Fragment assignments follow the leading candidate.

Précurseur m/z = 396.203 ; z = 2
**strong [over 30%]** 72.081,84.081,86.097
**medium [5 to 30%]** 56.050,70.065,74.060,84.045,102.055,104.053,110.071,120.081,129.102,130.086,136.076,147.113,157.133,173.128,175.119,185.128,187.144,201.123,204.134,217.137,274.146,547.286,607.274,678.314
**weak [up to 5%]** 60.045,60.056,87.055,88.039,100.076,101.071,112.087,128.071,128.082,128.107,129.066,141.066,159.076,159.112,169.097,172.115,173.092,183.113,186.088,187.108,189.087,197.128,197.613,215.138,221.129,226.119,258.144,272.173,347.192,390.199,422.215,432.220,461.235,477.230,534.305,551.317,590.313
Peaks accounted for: 147.113 -> y1 +K, 347.192 -> y3 +AE, 607.274 -> y5 +ME, 678.314 -> y6 +A, 185.128 -> b2 +LA, 129.102 -> y1-H2O, 130.086 -> y1-NH3, 258.144 -> y2-H2O, 157.133 -> a2, 84.045 -> immonium E-H2O, 84.081 -> immonium K-NH3, 86.097 -> immonium L/I, 102.055 -> immonium E, 104.053 -> immonium M
Ranking:
1. LAMEAEK - 95%
PTMs: none; Formula: C33H58N8O12S; Calculated mass: 790.3895 Da; Intensity explained: 46%; From protein: Voltage-dependent calcium channel subunit alpha-2/delta-1 (Cacna2d1, O08532); Residues: 100-106; Neutral mass: 790.391 Da

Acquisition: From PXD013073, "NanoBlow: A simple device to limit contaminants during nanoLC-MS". This one is from Mus musculus. Experimental condition: material: brain tryptic digest; dose: 100 ng peptide injected. The digesting enzyme was trypsin. Instrument: Q Exactive (fragmentation by HCD).